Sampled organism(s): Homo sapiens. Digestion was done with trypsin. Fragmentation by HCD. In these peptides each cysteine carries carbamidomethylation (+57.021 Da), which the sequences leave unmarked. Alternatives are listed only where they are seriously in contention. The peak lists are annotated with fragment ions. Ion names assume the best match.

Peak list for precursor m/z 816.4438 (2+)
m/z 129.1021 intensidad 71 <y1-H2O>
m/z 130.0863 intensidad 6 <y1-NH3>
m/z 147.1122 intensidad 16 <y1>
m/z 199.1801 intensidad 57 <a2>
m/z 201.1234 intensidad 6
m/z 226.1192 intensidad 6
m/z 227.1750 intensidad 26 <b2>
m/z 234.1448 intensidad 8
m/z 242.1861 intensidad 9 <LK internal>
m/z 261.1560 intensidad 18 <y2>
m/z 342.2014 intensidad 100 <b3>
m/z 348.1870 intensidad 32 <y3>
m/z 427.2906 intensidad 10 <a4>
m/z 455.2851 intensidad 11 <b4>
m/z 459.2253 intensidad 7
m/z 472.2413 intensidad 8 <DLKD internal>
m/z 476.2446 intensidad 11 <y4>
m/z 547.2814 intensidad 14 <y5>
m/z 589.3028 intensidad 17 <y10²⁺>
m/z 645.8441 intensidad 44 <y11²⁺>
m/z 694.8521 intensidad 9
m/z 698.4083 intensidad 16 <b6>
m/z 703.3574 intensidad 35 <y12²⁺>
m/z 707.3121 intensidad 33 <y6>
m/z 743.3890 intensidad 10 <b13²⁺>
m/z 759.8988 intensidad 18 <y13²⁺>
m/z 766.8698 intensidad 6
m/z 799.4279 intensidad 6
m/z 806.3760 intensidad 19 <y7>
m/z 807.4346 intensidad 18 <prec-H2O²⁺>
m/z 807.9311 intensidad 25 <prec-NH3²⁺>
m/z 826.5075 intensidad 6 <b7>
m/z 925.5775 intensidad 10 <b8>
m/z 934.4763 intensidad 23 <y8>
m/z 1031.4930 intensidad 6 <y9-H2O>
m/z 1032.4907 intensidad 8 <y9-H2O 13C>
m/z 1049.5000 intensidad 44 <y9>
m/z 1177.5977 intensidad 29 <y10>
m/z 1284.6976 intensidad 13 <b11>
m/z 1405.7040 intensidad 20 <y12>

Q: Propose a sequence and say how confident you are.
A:
1. IIDLKDKVCAQSNK	99%